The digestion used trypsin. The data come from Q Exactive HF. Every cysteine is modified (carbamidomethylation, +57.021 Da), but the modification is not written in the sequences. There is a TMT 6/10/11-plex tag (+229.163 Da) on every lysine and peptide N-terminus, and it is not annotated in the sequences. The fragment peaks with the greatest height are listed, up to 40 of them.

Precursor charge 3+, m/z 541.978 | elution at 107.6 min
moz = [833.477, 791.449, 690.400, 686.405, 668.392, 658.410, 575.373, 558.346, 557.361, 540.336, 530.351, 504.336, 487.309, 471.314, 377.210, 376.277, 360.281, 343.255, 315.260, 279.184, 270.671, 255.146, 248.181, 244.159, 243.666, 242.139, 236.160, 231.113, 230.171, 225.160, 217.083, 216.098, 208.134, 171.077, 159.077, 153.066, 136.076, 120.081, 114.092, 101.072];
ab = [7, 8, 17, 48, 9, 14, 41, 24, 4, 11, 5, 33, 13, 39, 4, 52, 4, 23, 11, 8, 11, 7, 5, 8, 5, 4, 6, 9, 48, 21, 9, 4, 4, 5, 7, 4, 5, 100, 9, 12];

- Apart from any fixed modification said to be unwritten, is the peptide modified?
  No modifications to list.

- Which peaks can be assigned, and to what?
  376.277 y(1) +K
504.336 y(2) +Q
575.373 y(3) +A
690.400 y(4) +D
791.449 y(5) +T
343.255 b(1) +I
471.314 b(2) +Q
558.346 b(3) +S
686.405 b(4) +Q
833.477 b(5) +F
487.309 y(2)-NH3
244.159 y(2)-NH3++
557.361 y(3)-H2O
540.336 b(3)-H2O
668.392 b(4)-H2O
315.260 a(1)
530.351 a(3)
658.410 a(4)
216.098 QS internal
217.083 TD internal
101.072 imm. Q
120.081 imm. F
230.171 cleaved tag

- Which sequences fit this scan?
  1) IQSQFTDAQK (confidence 99%)

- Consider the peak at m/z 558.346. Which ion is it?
  What appears at m/z 558.346 is b(3), namely the first 3 residues (IQS), charge 1+.